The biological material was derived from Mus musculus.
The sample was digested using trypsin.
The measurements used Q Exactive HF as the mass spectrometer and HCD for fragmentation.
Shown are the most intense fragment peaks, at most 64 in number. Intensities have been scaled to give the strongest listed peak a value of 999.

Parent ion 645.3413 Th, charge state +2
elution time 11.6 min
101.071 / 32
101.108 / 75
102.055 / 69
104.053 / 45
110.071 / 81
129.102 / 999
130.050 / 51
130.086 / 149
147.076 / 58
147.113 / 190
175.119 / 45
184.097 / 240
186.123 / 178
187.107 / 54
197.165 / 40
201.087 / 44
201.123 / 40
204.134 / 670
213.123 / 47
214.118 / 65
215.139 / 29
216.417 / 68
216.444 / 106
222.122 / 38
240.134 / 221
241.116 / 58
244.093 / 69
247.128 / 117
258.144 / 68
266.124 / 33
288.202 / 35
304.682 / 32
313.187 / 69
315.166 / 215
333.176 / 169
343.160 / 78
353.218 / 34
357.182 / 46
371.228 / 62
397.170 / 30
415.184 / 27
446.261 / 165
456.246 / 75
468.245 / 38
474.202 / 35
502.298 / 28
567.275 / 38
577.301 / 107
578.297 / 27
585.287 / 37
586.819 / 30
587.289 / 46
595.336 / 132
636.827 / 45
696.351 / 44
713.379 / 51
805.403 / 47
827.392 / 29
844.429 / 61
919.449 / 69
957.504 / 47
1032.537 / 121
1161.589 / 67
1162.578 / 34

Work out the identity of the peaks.
y1 +K 147.113
y2 +G 204.134
y3 +E 333.176
y4 +L 446.261
y5 +M 577.301
y6 +K[Succinyl] 805.403
y7 +N 919.449
y8 +L 1032.537
y9 +E 1161.589
b2 +KE 258.144
b3 +L 371.228
b5 +NK[Succinyl] 713.379
b6 +M 844.429
b7 +L 957.504
y1-H2O 129.102
y1-NH3 130.086
y2-H2O 186.123
y2-NH3 187.107
y3-H2O 315.166
b2-H2O 240.134
b2-NH3 241.116
b3-H2O 353.218
b4-NH3 468.245
b5-NH3 696.351
b6-NH3 827.392
a1 101.108
parent-NH3++ 636.827
internal NK[Succinyl] 343.160
internal LNK[Succinyl] 456.246
internal NK[Succinyl]M 474.202
internal ELNK[Succinyl] 585.287
internal LNK[Succinyl]M 587.289
imm E 102.055
imm M 104.053

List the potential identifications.
KELNK[Succinyl]MLEGK
Confidence: 99%

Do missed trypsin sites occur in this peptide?
1, located after K1.

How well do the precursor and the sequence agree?
The calculated m/z equals 645.3421; accordingly, the error equals -1.3 ppm.

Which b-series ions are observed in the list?
b2, b3, b5, b6 and b7.

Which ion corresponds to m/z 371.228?
The ion observed at m/z 371.228 is b3. It represents the first 3 residues (KEL), charge 1+.